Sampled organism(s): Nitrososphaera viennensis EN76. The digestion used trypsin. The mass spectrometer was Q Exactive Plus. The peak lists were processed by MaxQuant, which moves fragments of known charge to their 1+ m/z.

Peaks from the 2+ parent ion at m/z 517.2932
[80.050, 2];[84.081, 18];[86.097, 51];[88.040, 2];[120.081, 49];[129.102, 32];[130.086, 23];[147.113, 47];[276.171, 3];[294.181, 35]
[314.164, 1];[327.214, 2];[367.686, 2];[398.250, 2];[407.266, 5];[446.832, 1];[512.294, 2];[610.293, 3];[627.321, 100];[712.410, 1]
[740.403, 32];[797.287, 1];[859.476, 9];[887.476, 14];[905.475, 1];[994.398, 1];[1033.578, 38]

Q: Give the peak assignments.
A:
* 147.11 = y1 +K
* 294.18 = y2 +F
* 407.27 = y3 +I
* 327.21 = b3 +RAV
* 398.25 = b4 +A
* 512.29 = b5 +N
* 627.32 = b6 +D
* 314.16 = b6²⁺
* 740.40 = b7 +I
* 887.48 = b8 +F
* 129.10 = y1-H2O
* 130.09 = y1-NH3
* 276.17 = y2-H2O
* 610.29 = b6-NH3
* 712.41 = a7
* 859.48 = a8
* 1033.58 = parent
* 84.08 = immonium K-NH3
* 86.10 = immonium L/I
* 88.04 = immonium D
* 120.08 = immonium F

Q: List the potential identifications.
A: RAVANDIFK
Estimated confidence: 99%

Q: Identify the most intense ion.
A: m/z 627.321 is b6: the first 6 residues (RAVAND), charge 1+.

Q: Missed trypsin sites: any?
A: Missed cleavage count: 1; located after R1.

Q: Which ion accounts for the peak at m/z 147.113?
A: The peak at m/z 147.113 comes from y1, that is, the last residue (K), charge 1+.

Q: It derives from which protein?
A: Peptidyl-prolyl cis-trans isomerase (NVIE_012080, A0A060HPH9), residues 193 to 201.